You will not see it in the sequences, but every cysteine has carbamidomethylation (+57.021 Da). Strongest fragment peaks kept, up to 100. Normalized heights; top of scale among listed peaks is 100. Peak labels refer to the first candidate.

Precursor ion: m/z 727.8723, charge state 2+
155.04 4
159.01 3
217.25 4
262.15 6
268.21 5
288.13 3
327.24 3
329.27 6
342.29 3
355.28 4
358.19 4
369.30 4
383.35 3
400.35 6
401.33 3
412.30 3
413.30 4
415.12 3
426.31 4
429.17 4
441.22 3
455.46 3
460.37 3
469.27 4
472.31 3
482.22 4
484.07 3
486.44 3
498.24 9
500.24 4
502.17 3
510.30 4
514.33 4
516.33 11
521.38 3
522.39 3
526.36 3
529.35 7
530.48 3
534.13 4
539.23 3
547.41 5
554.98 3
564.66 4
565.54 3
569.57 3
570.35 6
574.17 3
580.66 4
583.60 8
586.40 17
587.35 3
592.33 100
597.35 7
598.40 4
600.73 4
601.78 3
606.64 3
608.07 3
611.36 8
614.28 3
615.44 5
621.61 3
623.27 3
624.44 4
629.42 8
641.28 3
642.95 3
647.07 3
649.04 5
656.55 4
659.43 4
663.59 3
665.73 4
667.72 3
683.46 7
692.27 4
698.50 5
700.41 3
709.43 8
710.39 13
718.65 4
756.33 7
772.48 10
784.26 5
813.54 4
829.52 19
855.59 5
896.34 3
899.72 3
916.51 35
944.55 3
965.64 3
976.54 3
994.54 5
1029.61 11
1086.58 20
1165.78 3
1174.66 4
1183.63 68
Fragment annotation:
  329.27 y3
  369.30 b4
  400.35 y4
  426.31 b5
  521.38 b6-H2O
  529.35 y5
  586.40 y6
  587.35 y6 iso1
  592.33 y12(2+)
  683.46 b8
  772.48 y7
  829.52 y8
  916.51 y9
  1029.61 y10
  1086.58 y11
  1183.63 y12
Top candidate: TGIPGLSGWGEAPGR
Estimated confidence: firm, 99%
PTMs: none
Precursor error: -0.9 ppm
Backbone bonds with an ion: 10 of 14
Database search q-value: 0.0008
Observed mass: 1453.730 Da

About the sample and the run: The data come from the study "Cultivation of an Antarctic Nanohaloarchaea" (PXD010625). Experimental condition: run type: fraction series; organism: Candidatus Nanohaloarchaeum antarcticus with Halorubrum lacusprofundi (enrichment co-culture); material: cells (whole cell protein extract); extract: SDS-PAGE gel slice, in-gel trypsin digest; fraction: gel slice 175-315 kDa. The digestion used trypsin. Note that the instrument was Orbitrap Fusion Lumos. Low-resolution MS/MS; allow 0.5 m/z on fragment masses.